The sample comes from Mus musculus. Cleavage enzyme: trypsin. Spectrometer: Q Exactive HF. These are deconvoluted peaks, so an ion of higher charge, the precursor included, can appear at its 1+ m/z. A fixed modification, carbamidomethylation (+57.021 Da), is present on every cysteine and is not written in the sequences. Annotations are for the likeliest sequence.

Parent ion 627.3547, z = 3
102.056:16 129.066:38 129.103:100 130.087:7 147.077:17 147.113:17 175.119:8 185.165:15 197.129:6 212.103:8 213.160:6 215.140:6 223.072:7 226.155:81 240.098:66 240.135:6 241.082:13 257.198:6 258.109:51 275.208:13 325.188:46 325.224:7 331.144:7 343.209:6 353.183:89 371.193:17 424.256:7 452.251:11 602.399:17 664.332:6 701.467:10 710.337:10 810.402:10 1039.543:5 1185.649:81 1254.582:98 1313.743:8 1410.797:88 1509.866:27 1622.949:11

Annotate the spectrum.
y1 +K at 147.11, y2 +K at 275.21, y5 +AQK at 602.40, y6 +V at 701.47, y10 at 1185.65, y11 +K at 1313.74, y12 +P at 1410.80, y13 +V at 1509.87, y14 +I at 1622.95, b2 +EQ at 258.11, b3 +I at 371.19, y1-H2O at 129.10, y1-NH3 at 130.09, y2-H2O at 257.20, b2-H2O at 240.10, b2-NH3 at 241.08, b3-H2O at 353.18, b4-H2O at 452.25, a1 at 102.06, int IV-CO at 185.17, int VP at 197.13, int IV at 213.16, int PK at 226.16, int VPK at 325.22, int PKPEEE at 710.34

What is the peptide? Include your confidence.
EQIVPKPEEEVAQKKK
Reliability: almost certain

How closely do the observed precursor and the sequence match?
The theoretical m/z is 627.3544, which gives an error of +0.4 ppm.

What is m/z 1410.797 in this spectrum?
m/z 1410.797, ion y12, the last 12 residues (PKPEEEVAQKKK), charge 1+.

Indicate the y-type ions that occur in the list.
y1, y2, y5, y6, y10, y11, y12, y13 and y14.